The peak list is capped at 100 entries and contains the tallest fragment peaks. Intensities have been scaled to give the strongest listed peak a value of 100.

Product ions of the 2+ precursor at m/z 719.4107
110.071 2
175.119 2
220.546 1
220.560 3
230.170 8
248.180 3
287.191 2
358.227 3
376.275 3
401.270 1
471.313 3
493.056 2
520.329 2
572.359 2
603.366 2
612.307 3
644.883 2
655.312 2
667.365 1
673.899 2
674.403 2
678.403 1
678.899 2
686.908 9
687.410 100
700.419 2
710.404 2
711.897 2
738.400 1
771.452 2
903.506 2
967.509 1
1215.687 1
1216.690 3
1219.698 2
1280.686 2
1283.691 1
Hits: {"[+229.1629]-GALTQAM[+15.9949]GSK[+229.1629]": "90%"}
Mods: a TMT 6/10/11-plex tag on the N-terminus, oxidation on M7 and a TMT 6/10/11-plex tag on K10
Error: +0.4 ppm
Bond coverage: 8 of 9
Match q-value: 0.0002
Protein: Selenocysteine-specific elongation factor (selB, A0A6P1ZIN4)
Location: 471-480
Taxon: Oceanidesulfovibrio marinus
Precursor neutral mass: 1436.807 Da
Order not fixed by the main ion series: G8-S9
Fragment assignments: 376.275 [y1], 520.329 [y3], 667.365 [y4], 738.400 [y5], 967.509 [y7], 287.191 [b1], 358.227 [b2], 471.313 [b3], 572.359 [b4], 700.419 [b5], 771.452 [b6], 603.366 [y4-CH4SO], 674.403 [y5-CH4SO], 903.506 [y7-CH4SO], 687.410 [prec-CH4SO 2+], 710.404 [prec-H2O 2+], 230.170 [whole tag]

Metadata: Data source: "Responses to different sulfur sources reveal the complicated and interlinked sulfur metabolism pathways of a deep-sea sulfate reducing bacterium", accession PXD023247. The biological material was derived from Oceanidesulfovibrio marinus. Sample details: run type: fraction series; strain: CS1; material: cells. Digestion protease: trypsin. For these measurements the instrument was Q Exactive Plus and fragmentation was done by HCD.